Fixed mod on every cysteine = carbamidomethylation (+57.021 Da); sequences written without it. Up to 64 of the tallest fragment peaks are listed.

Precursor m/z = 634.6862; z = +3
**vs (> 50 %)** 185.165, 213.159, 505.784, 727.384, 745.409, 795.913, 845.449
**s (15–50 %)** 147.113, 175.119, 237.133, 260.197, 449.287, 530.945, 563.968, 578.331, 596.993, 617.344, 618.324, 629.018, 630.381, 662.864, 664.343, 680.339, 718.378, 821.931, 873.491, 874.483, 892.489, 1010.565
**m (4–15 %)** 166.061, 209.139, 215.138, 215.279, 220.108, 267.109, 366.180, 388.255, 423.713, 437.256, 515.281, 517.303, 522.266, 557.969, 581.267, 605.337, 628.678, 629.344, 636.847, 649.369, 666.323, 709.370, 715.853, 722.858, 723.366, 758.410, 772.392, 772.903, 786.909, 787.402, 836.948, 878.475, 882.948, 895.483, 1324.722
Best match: LVVHEAKDHKDIEQIK, probability 99%
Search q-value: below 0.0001
Precursor neutral mass: 1901.037 Da
Stretches of unproven order: K7-D8
Explained peaks:
| m/z | ion |
|---|---|
| 147.113 | y1 |
| 260.197 | y2 |
| 388.255 | y3 |
| 517.303 | y4 |
| 630.381 | y5 |
| 745.409 | y6 |
| 437.256 | y7^2+ |
| 1010.565 | y8 |
| 505.784 | y8^2+ |
| 1324.722 | y11 |
| 662.864 | y11^2+ |
| 727.384 | y12^2+ |
| 795.913 | y13^2+ |
| 530.945 | y13^3+ |
| 845.449 | y14^2+ |
| 563.968 | y14^3+ |
| 596.993 | y15^3+ |
| 213.159 | b2 |
| 449.287 | b4 |
| 578.331 | b5 |
| 649.369 | b6 |
| 892.489 | b8 |
| 515.281 | b9^2+ |
| 821.931 | b14^2+ |
| 878.475 | b15^2+ |
| 718.378 | y12-18^2+ |
| 786.909 | y13-18^2+ |
| 787.402 | y13-17^2+ |
| 874.483 | b8-18 |
| 185.165 | a2 |
| 628.678 | precursor-18^3+ |
| 629.018 | precursor-17^3+ |
| 209.139 | int. VH-28 |
| 237.133 | int. VH |
| 267.109 | int. HE |
| 366.180 | int. VHE |

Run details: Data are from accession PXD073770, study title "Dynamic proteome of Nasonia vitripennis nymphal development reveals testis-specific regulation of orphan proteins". Taxonomy: Nasonia vitripennis. The proteins were cleaved with trypsin. Mass spectrometer used: Q Exactive HF.